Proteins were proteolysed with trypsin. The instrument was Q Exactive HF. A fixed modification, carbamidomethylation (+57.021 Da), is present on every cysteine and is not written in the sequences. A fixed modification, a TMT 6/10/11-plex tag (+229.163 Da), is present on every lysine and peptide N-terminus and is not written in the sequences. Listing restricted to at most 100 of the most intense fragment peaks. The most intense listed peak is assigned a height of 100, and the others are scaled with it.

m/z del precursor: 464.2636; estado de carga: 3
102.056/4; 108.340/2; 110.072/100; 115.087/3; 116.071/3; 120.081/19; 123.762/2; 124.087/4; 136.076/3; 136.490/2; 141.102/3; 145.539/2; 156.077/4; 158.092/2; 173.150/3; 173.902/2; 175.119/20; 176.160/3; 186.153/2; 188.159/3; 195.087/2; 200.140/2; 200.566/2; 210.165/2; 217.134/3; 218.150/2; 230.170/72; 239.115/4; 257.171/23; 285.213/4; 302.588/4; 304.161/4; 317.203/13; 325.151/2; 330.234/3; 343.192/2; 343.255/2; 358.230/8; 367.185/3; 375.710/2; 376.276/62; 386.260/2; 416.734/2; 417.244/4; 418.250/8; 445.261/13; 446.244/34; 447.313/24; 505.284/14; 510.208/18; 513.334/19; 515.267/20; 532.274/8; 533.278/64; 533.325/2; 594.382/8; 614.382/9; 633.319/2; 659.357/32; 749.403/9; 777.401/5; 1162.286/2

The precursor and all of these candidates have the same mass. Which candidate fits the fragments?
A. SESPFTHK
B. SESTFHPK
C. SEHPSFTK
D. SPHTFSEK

SESPFTHK, option A.

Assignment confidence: 99%
Peak labels:
  110.072 imm. H
  230.170 cleaved tag
  533.278 b3
  376.276 y1
  446.244 b2
  257.171 y2 2+
  515.267 b3-H2O
  513.334 y2
  120.081 imm. F
  505.284 a3
  317.203 b1
  749.403 a5
  614.382 y3
  418.250 a2
  777.401 b5
  239.115 internal TH
  102.056 imm. E